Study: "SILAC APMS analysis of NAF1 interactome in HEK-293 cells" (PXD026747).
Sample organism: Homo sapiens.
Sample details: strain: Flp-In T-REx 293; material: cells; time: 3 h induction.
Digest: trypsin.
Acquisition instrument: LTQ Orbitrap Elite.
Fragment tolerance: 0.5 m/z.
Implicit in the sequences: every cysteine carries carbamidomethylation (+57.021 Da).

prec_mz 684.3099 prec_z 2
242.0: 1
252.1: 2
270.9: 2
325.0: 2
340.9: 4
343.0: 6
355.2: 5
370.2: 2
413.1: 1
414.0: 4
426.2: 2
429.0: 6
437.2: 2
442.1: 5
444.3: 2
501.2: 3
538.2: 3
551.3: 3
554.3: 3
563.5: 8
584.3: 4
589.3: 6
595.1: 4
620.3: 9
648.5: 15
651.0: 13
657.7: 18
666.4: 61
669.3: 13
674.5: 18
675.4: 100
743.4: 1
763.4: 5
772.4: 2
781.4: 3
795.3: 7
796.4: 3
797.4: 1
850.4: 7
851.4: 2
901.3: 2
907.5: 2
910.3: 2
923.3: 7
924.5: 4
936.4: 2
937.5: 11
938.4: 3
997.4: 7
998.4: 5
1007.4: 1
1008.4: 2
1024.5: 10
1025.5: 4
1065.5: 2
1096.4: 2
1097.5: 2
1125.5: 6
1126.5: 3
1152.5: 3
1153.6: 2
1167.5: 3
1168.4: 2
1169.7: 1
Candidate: QSSGASSSSFSSSR[+6.0201] (99%)
PTMs: a heavy SILAC label on R14
Elemental formula: C46[13C]6H84N18O25
Calculated mass: 1366.6056 Da
Intensity explained: 37%
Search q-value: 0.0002
Protein: ATP-dependent RNA helicase DDX3X (DDX3X, O00571)
Stretches of unproven order: S3-G4, F10-S11, S12-R14
Interpreted peaks: y_3 = 355.2, y_5 = 589.3, y_7 = 763.4, y_8 = 850.4, y_9 = 937.5, y_10 = 1008.4, y_12 = 1152.5, y_13++ = 620.3, b_4-NH3 = 343.0, b_6-NH3 = 501.2, p-H2O++ = 675.4, y_8 isotope = 851.4, y_9 isotope = 938.4, y_12 isotope = 1153.6